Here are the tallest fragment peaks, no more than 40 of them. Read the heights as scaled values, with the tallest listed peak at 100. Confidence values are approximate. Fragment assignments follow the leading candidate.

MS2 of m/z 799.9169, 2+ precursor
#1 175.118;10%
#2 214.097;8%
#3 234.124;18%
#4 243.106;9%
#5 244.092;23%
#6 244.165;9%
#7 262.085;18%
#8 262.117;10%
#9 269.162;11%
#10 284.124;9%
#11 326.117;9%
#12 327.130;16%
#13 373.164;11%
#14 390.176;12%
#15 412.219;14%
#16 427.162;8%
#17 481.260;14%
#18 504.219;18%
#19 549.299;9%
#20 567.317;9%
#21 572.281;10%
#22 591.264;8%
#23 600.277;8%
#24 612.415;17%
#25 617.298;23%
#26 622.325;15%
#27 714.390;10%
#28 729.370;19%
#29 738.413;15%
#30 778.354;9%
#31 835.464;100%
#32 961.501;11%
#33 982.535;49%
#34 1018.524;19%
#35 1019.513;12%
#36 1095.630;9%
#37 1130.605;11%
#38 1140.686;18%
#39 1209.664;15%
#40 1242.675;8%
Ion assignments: 269.162 y2; 738.413 y7; 835.464 y8; 982.535 y9; 1095.630 y10; 1209.664 y11; 262.117 b2; 390.176 b3; 504.219 b4; 617.298 b5; 600.277 b5-NH3; 234.124 a2
Best candidate: NFQNIFPPSATLHL
How sure: confident, 99%
Modified residues: none
Formula: C75H111N19O20
Precursor error: -3.8 ppm
Intensity explained: 46%
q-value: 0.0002
Order not fixed by the main ion series: N1-F2, P8-L12, H13-L14

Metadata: The sample is from Cricetulus griseus. The sample: strain: CHO-K1 (monoclonal antibody producing); material: cells; medium: SFM-II; treatment: 37 °C (no shift). Enzymatic digestion was performed using trypsin. Mass spectrometer Orbitrap Eclipse, fragmentation HCD.